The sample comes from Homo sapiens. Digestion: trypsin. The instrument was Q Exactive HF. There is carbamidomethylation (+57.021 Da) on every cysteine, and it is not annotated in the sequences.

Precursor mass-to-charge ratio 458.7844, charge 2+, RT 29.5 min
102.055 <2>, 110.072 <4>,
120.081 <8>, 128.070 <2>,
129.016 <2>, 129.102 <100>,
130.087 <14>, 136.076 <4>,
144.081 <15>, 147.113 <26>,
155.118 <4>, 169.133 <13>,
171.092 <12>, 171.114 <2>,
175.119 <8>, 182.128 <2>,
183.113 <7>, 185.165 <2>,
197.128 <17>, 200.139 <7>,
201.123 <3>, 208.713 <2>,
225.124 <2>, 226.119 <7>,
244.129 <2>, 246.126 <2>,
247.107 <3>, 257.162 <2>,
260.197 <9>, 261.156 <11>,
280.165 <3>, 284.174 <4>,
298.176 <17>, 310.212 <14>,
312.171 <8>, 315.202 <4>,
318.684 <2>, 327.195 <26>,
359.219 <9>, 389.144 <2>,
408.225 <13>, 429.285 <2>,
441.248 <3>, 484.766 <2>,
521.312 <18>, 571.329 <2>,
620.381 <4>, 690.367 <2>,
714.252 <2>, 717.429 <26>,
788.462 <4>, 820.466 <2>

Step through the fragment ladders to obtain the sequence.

For the precursor at m/z 458.7844 in charge state 2+, the neutral mass is 915.554 Da.

y series, read from the C-terminus, beginning at water plus a proton (19.018):
y1 147.113: +128.095 = K
y2 261.156: +114.043 = N
y3 408.225: +147.069 = F
y4 521.312: +113.087 = L/I
y5 620.381: +99.069 = V
y6 717.429: +97.048 = P
y7 788.462: +71.033 = A
Delta (MH+ - last y): 128.10 = K

The spectrum is assigned to KAPVLFNK, calculated mass 915.554 Da. Note that the steps do not separate L from I.

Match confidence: 99%
Annotation: 120.081 is imm. F | 129.102 is y1-H2O+ | 130.087 is y1-NH3+ | 147.113 is y1+ | 182.128 is b2-H2O+ | 183.113 is b2-NH3+ | 200.139 is b2+ | 244.129 is y2-NH3+ | 261.156 is y2+ | 280.165 is b3-NH3+ | 310.212 is int. PVL | 359.219 is y6++ | 408.225 is y3+ | 521.312 is y4+ | 571.329 is int. PVLFN | 620.381 is y5+ | 717.429 is y6+ | 788.462 is y7+